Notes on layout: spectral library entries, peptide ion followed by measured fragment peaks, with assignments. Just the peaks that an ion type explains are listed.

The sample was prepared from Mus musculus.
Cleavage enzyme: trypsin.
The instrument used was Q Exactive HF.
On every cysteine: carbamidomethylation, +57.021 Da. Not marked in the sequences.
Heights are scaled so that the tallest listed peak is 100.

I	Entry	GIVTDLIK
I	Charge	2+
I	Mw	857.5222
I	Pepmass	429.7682
1. 130.087 [8] [y1-NH3]
2. 143.118 [100] [a2]
3. 147.113 [14] [y1]
4. 171.113 [14] [b2]
5. 173.129 [3] [int. VT-CO]
6. 183.113 [4] [int. VT-H2O]
7. 185.165 [2] [int. IV-CO]
8. 199.181 [6] [int. LI-CO]
9. 201.123 [11] [int. VT]
10. 213.161 [2] [int. IV]
11. 217.082 [6] [int. TD]
12. 227.175 [2] [int. LI]
13. 229.118 [6] [int. DL]
14. 242.186 [3] [a3]
15. 260.197 [13] [y2]
16. 298.140 [16] [int. VTD-H2O]
17. 316.150 [38] [int. VTD]
18. 330.166 [23] [int. TDL]
19. 342.200 [1] [int. DLI]
20. 373.282 [9] [y3]
21. 443.252 [2] [int. TDLI]
22. 488.310 [5] [y4]
23. 589.357 [20] [y5]
24. 670.417 [2] [y6-H2O]
25. 688.427 [18] [y6]
//
Probability correct: 99%

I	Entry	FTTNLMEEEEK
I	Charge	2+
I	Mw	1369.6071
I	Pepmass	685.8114
1. 102.056 [10] [imm(E)]
2. 120.081 [100] [imm(F)]
3. 129.102 [39] [y1-H2O]
4. 130.087 [25] [y1-NH3]
5. 147.113 [27] [y1]
6. 216.098 [23] [int. TN]
7. 221.129 [53] [a2]
8. 231.114 [30] [b2-H2O]
9. 241.082 [9] [int. EE-H2O]
10. 249.126 [12] [b2]
11. 258.145 [25] [y2-H2O]
12. 259.094 [19] [int. EE]
13. 261.091 [9] [int. ME]
14. 276.156 [11] [y2]
15. 317.147 [6] [int. TTN]
16. 329.183 [13] [int. TNL]
17. 332.162 [6] [b3-H2O]
18. 387.190 [28] [y3-H2O]
19. 534.245 [14] [y4]
20. 663.289 [27] [y5]
21. 794.324 [47] [y6]
22. 907.409 [8] [y7]
//
Probability correct: 99%